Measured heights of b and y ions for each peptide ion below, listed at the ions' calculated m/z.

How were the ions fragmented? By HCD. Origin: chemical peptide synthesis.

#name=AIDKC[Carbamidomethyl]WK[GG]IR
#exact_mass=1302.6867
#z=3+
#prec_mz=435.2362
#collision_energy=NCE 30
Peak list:
- 175.119;30 [y1]
- 185.128;13 [b2]
- 288.203;29 [y2]
- 300.155;2 [b3]
- 438.729;8 [y5(2+)]
- 502.777;28 [y6(2+)]
- 530.341;31 [y3]
- 560.290;100 [y7(2+)]
- 616.832;20 [y8(2+)]
- 716.420;52 [y4]
- 876.451;85 [y5]

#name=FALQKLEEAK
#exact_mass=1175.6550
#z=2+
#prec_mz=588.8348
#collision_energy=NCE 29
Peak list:
- 147.113;16 [y1]
- 219.113;100 [b2]
- 332.197;21 [b3]
- 423.240;11 [y7(2+)]
- 460.255;16 [b4]
- 479.782;99 [y8(2+)]
- 515.301;44 [y9(2+)]
- 588.350;6 [b5]
- 717.414;91 [y6]
- 845.473;78 [y7]
- 958.557;76 [y8]
- 1029.594;20 [y9]

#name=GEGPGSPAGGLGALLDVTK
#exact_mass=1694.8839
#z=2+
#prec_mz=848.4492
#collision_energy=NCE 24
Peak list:
- 147.113;3 [y1]
- 187.071;1 [b2]
- 248.160;7 [y2]
- 341.146;2 [b4]
- 347.229;4 [y3]
- 398.167;3 [b5]
- 462.256;7 [y4]
- 485.199;34 [b6]
- 575.340;5 [y5]
- 606.353;13 [y13(2+)]
- 649.869;4 [y14(2+)]
- 653.289;7 [b8]
- 688.424;4 [y6]
- 710.310;2 [b9]
- 726.906;52 [y16(2+)]
- 755.417;89 [y17(2+)]
- 759.461;2 [y7]
- 767.332;1 [b10]
- 816.483;11 [y8]
- 819.938;2 [y18(2+)]
- 880.416;4 [b11]
- 929.567;3 [y9]
- 986.588;6 [y10]
- 1008.474;2 [b13]
- 1043.609;17 [y11]
- 1114.647;5 [y12]
- 1121.559;2 [b14]
- 1211.699;100 [y13]
- 1234.643;3 [b15]
- 1298.731;6 [y14]
- 1349.670;3 [b16]
- 1355.753;2 [y15]
- 1448.738;3 [b17]
- 1549.786;1 [b18]

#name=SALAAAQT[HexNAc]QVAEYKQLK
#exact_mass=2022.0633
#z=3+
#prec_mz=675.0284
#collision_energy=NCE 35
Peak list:
- 147.113;13 [y1]
- 159.076;50 [b2]
- 260.197;11 [y2]
- 272.160;100 [b3]
- 343.198;44 [b4]
- 388.255;19 [y3]
- 414.235;29 [b5]
- 440.250;7 [y7(2+)]
- 485.272;14 [b6]
- 516.350;27 [y4]
- 553.814;2 [y9(2+)]
- 613.330;2 [b7]
- 679.414;39 [y5]
- 808.456;24 [y6]
- 879.493;66 [y7]
- 978.562;39 [y8]
- 1106.620;24 [y9]

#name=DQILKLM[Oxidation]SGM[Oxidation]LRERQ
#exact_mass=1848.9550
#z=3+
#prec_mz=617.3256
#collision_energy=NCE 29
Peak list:
- 147.076;5 [y1]
- 244.093;100 [b2]
- 357.177;42 [b3]
- 470.261;5 [b4]
- 570.268;11 [y9(2+)]
- 626.810;37 [y10(2+)]
- 690.858;47 [y11(2+)]
- 747.400;74 [y12(2+)]
- 803.942;32 [y13(2+)]
- 852.450;5 [b14(2+)]

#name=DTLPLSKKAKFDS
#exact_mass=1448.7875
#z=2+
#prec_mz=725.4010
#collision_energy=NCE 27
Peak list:
- 106.050;1 [y1]
- 217.082;26 [b2]
- 330.166;4 [b3]
- 348.190;2 [y6(2+)]
- 368.145;2 [y3]
- 427.219;3 [b4]
- 496.240;4 [y4]
- 512.295;2 [y9(2+)]
- 541.832;7 [b10(2+)]
- 560.822;100 [y10(2+)]
- 567.277;5 [y5]
- 615.366;14 [b11(2+)]
- 617.364;18 [y11(2+)]
- 667.888;11 [y12(2+)]
- 672.880;35 [b12(2+)]
- 823.467;5 [y7]
- 910.499;9 [y8]
- 954.562;3 [b9]
- 1023.583;4 [y9]
- 1082.657;4 [b10]
- 1120.636;30 [y10]

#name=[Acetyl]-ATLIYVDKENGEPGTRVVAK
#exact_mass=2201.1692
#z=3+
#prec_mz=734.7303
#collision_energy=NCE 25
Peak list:
- 147.113;6 [y1]
- 215.103;18 [b2]
- 218.150;3 [y2]
- 317.218;2 [y3]
- 328.187;62 [b3]
- 414.259;30 [y8(2+)]
- 441.271;29 [b4]
- 507.291;2 [y10(2+)]
- 564.312;3 [y11(2+)]
- 604.334;6 [b5]
- 623.819;4 [b11(2+)]
- 628.833;2 [y12(2+)]
- 692.881;13 [y13(2+)]
- 703.403;4 [b6]
- 730.457;2 [y7]
- 750.394;17 [y14(2+)]
- 799.928;26 [y15(2+)]
- 827.510;35 [y8]
- 881.460;100 [y16(2+)]
- 938.002;47 [y17(2+)]
- 993.021;3 [b18(2+)]
- 994.544;9 [y18(2+)]
- 1013.574;3 [y10]
- 1028.539;5 [b19(2+)]
- 1045.068;2 [y19(2+)]
- 1075.567;3 [b9]
- 1375.674;3 [b12]

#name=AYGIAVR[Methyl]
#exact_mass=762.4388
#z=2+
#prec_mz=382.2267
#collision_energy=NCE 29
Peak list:
- 189.135;21 [y1]
- 235.108;11 [b2]
- 288.203;3 [y2]
- 292.129;8 [b3]
- 346.708;1 [y6(2+)]
- 359.240;23 [y3]
- 472.324;9 [y4]
- 529.346;100 [y5]
- 692.409;4 [y6]

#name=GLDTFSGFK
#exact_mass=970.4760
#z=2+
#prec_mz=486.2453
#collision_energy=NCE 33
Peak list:
- 147.113;10 [y1]
- 171.113;34 [b2]
- 286.140;8 [b3]
- 294.181;12 [y2]
- 351.203;21 [y3]
- 387.187;2 [b4]
- 438.235;33 [y4]
- 585.303;25 [y5]
- 686.351;36 [y6]
- 801.378;100 [y7]

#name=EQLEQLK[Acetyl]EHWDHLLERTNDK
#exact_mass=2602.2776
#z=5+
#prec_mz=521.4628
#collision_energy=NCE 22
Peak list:
- 147.113;5 [y1]
- 258.108;23 [b2]
- 317.169;3 [y5(2+)]
- 371.193;12 [b3]
- 375.872;5 [y9(3+)]
- 438.233;11 [y7(2+)]
- 476.241;3 [y11(3+)]
- 563.304;4 [y9(2+)]
- 564.941;41 [y13(3+)]
- 620.818;4 [y10(2+)]
- 621.643;100 [y14(3+)]
- 659.338;94 [y15(3+)]
- 702.024;98 [y16(3+)]
- 713.857;4 [y11(2+)]
- 745.038;29 [y17(3+)]
- 846.908;3 [y13(2+)]

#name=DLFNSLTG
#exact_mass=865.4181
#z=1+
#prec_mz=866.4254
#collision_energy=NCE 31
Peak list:
- 177.087;24 [y2]
- 229.118;80 [b2]
- 290.171;12 [y3]
- 376.187;66 [b3]
- 490.230;46 [b4]
- 577.262;100 [b5]
- 690.346;22 [b6]
- 791.393;15 [b7]

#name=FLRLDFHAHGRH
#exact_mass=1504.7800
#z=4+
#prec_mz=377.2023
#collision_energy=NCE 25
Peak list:
- 156.077;4 [y1]
- 185.103;1 [y3(2+)]
- 238.790;2 [y6(3+)]
- 253.633;6 [y4(2+)]
- 287.812;10 [y7(3+)]
- 289.151;9 [y5(2+)]
- 323.190;1 [b5(2+)]
- 357.681;7 [y6(2+)]
- 369.199;10 [y3]
- 415.883;22 [y10(3+)]
- 417.261;2 [b3]
- 431.215;15 [y7(2+)]
- 450.911;2 [b11(3+)]
- 453.578;100 [y11(3+)]
- 465.253;2 [b7(2+)]
- 488.728;3 [y8(2+)]
- 506.258;9 [y4]
- 545.271;2 [y9(2+)]
- 577.295;6 [y5]
- 645.372;11 [b5]
- 792.440;2 [b6]